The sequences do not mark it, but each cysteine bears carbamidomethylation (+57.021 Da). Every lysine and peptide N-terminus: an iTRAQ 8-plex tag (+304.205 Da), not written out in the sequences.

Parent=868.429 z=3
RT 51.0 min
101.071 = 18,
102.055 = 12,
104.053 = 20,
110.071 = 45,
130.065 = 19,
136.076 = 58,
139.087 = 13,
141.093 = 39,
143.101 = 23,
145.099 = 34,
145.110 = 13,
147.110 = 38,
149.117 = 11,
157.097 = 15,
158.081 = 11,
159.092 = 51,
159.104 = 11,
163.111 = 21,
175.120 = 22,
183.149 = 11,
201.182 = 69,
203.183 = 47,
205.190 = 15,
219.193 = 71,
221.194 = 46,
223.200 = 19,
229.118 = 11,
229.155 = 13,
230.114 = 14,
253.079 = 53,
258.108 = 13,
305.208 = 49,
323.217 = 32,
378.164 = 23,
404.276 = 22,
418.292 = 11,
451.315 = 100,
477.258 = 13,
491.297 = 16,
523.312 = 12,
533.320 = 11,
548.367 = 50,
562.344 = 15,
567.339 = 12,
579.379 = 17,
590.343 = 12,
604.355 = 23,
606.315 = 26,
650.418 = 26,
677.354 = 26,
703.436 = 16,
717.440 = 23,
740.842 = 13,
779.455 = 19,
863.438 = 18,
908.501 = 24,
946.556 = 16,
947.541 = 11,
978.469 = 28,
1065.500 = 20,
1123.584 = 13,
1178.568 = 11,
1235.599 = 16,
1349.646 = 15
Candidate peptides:
1. WDAWN[+0.9840]SLGNMSQEEAQK: 99%
PTMs: deamidation on N5
Calculated mass: 2602.2583 Da
Matched intensity: 31%
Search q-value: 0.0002
Annotated peaks:
101.071 = 18 <imm. Q>,
102.055 = 12 <imm. E>,
104.053 = 20 <imm. M>,
110.071 = 45 <n/a>,
130.065 = 19 <n/a>,
136.076 = 58 <n/a>,
139.087 = 13 <n/a>,
141.093 = 39 <n/a>,
143.101 = 23 <n/a>,
145.099 = 34 <n/a>,
145.110 = 13 <n/a>,
147.110 = 38 <n/a>,
149.117 = 11 <n/a>,
157.097 = 15 <n/a>,
158.081 = 11 <n/a>,
159.092 = 51 <imm. W>,
159.104 = 11 <n/a>,
163.111 = 21 <n/a>,
175.120 = 22 <n/a>,
183.149 = 11 <n/a>,
201.182 = 69 <n/a>,
203.183 = 47 <n/a>,
205.190 = 15 <n/a>,
219.193 = 71 <n/a>,
221.194 = 46 <n/a>,
223.200 = 19 <n/a>,
229.118 = 11 <n/a>,
229.155 = 13 <n/a>,
230.114 = 14 <n/a>,
253.079 = 53 <n/a>,
258.108 = 13 <n/a>,
305.208 = 49 <n/a>,
323.217 = 32 <n/a>,
378.164 = 23 <n/a>,
404.276 = 22 <n/a>,
418.292 = 11 <n/a>,
451.315 = 100 <y1>,
477.258 = 13 <n/a>,
491.297 = 16 <b1>,
523.312 = 12 <n/a>,
533.320 = 11 <n/a>,
548.367 = 50 <n/a>,
562.344 = 15 <y2-NH3>,
567.339 = 12 <n/a>,
579.379 = 17 <y2>,
590.343 = 12 <n/a>,
604.355 = 23 <n/a>,
606.315 = 26 <b2>,
650.418 = 26 <y3>,
677.354 = 26 <b3>,
703.436 = 16 <n/a>,
717.440 = 23 <n/a>,
740.842 = 13 <n/a>,
779.455 = 19 <y4>,
863.438 = 18 <b4>,
908.501 = 24 <y5>,
946.556 = 16 <n/a>,
947.541 = 11 <n/a>,
978.469 = 28 <b5>,
1065.500 = 20 <b6>,
1123.584 = 13 <y7>,
1178.568 = 11 <b7>,
1235.599 = 16 <b8>,
1349.646 = 15 <b9>

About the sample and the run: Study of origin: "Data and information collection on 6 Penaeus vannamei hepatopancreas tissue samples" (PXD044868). The specimen is from Penaeus vannamei. Recorded for this sample: material: hepatopancreas; treatment: white spot syndrome virus infection; time: 12 h post infection. Proteolysis: trypsin. MS used: Q Exactive HF.